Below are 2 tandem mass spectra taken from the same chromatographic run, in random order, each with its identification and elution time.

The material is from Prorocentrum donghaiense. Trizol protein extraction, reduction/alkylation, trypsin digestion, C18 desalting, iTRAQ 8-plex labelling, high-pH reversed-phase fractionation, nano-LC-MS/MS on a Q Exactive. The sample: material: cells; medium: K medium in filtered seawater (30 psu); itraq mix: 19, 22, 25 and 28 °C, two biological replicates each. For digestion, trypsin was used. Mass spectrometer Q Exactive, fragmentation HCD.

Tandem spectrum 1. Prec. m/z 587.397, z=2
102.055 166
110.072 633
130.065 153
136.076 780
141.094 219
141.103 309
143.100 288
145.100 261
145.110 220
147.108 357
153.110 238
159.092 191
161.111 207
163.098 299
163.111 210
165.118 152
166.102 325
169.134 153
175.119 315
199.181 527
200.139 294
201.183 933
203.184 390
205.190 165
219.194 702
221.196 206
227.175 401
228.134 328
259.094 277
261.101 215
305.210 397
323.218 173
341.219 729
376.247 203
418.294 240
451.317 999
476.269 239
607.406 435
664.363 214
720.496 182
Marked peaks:
y1 451.317
y3 607.406
y4 720.496
b2 227.175
b3 341.219
a2 199.181
tag ion 305.210
Plausible peptides:
1) LINLLGVK[+304.2054], probability 99%
RT: 49.0 min

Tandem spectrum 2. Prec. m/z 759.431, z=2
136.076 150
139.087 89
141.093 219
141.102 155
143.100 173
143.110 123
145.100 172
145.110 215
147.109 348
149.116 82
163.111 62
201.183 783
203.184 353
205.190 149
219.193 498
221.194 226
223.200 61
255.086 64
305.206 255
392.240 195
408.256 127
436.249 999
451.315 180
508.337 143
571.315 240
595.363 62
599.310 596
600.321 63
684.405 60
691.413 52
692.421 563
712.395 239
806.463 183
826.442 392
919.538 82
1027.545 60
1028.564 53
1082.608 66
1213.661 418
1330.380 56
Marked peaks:
y1 451.315
y2 508.337
y3 595.363
y4 692.421
y5 806.463
y6 919.538
y7 1082.608
b1 436.249
b2 599.310
b3 712.395
b4 826.442
a1 408.256
a2 571.315
a3 684.405
imm(Y) 136.076
Plausible peptides:
1) [+304.2054]-MYINPSGK[+304.2054], probability 99%
RT: 23.4 min